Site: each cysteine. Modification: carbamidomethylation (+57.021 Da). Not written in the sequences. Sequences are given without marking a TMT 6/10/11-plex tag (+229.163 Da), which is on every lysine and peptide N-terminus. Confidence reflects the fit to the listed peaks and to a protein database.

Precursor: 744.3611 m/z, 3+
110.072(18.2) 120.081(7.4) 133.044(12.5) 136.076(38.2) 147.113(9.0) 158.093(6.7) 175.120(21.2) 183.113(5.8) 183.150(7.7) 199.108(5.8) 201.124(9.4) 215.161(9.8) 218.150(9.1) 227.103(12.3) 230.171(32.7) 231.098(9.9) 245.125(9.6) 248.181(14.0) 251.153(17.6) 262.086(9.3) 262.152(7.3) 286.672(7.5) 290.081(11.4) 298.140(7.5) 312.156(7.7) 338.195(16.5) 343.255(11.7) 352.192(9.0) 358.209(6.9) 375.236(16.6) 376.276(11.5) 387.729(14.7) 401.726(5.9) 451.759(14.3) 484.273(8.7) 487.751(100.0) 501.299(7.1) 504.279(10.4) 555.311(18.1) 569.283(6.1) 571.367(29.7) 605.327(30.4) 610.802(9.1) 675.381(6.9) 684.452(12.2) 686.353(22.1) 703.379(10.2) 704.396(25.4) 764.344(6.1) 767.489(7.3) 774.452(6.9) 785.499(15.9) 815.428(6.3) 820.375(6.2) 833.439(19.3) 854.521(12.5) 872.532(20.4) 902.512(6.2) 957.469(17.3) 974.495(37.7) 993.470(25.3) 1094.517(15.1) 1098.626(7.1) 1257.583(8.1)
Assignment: RDAMVGN(deam)YTCEVTELSR
Chance of being right: 99%
Other candidates: none in contention
PTMs: deamidation on N7
Molecular formula: C89[13C]4H152N25[15N]O33S2
Backbone bonds with an ion: 14 of 16
Source protein: Leukocyte surface antigen CD47 (Cd47, Q61735)
Taxon: Mus musculus
Order taken from the database: R1-D2, G6-N7
Annotated peaks:
ion	m/z
y1 +R	175.120
y2 +S	262.152
y3 +L	375.236
y4 +E	504.279
y5 +T	605.327
y6 +V	704.396
y7 +E	833.439
y8 +C	993.470
y9 +T	1094.517
y10 +Y	1257.583
b2 +RD	501.299
b2^2	251.153
b3^2 +A	286.672
b4 +M	703.379
b4^2	352.192
b5^2 +V	401.726
b7 +GN(deam)	974.495
b7^2	487.751
b8^2 +Y	569.283
b11^2 +TCE	764.344
y1-17	158.093
y2-17	245.125
y3-17	358.209
y7-18	815.428
b2-17	484.273
b3-17	555.311
b4-17	686.353
b7-17	957.469
b9-18^2	610.802
a4	675.381
VT-18 internal	183.113
VT internal	201.124
TE internal	231.098
TC internal	262.086
CE internal	290.081
C(cam) immonium	133.044
Y immonium	136.076
tag ion	230.171

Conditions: Sample organism: Mus musculus. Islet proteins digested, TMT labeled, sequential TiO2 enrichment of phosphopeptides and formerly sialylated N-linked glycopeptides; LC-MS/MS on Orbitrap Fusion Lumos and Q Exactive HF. Recorded for this sample: strain: C57BL/6J; material: pancreatic islets.